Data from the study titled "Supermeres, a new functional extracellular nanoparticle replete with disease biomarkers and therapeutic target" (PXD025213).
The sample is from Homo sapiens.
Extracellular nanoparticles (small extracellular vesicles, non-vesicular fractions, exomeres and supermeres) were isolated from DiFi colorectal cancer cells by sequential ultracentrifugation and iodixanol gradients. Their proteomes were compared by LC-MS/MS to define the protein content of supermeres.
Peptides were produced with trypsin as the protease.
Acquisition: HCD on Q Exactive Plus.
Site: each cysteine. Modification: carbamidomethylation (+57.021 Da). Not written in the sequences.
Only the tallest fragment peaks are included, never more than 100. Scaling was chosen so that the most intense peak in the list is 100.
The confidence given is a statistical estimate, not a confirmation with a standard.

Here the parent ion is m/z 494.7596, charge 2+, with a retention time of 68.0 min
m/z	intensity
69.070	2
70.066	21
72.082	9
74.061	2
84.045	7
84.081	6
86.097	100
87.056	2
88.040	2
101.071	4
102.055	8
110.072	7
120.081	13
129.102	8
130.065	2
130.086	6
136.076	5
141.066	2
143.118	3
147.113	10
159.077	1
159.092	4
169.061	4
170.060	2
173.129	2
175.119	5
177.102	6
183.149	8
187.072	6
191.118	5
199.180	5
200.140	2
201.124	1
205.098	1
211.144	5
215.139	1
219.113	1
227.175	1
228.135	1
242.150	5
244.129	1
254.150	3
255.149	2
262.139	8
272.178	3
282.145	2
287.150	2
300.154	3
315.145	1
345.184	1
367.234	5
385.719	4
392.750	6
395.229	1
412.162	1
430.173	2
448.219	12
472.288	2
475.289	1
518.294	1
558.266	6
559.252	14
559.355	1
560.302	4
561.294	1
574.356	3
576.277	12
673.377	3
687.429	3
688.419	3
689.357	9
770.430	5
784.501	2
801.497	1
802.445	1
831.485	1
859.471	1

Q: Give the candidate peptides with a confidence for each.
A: EGLIQWDK - 99%

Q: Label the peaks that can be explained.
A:
y(1): 147.113
y(2): 262.139
y(3): 448.219
y(4): 576.277
y(5): 689.357
y(5)^2: 345.184
y(6): 802.445
y(7): 859.471
b(2): 187.072
b(3): 300.154
y(1)-18: 129.102
y(1)-17: 130.086
y(2)-18: 244.129
y(4)-18: 558.266
y(4)-17: 559.252
b(2)-18: 169.061
b(3)-18: 282.145
b(4)-18: 395.229
a(1): 102.055
a(2): 159.077
internal-LI-28: 199.180
internal-LI: 227.175
internal-IQ: 242.150
internal-QW-28: 287.150
internal-QW: 315.145
internal-QWD: 430.173
imm E-18: 84.045
imm K-17: 84.081
imm L/I: 86.097
imm D: 88.040
imm Q: 101.071
imm W: 159.092

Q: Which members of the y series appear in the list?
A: y1, y2, y3, y4, y5, y6 and y7.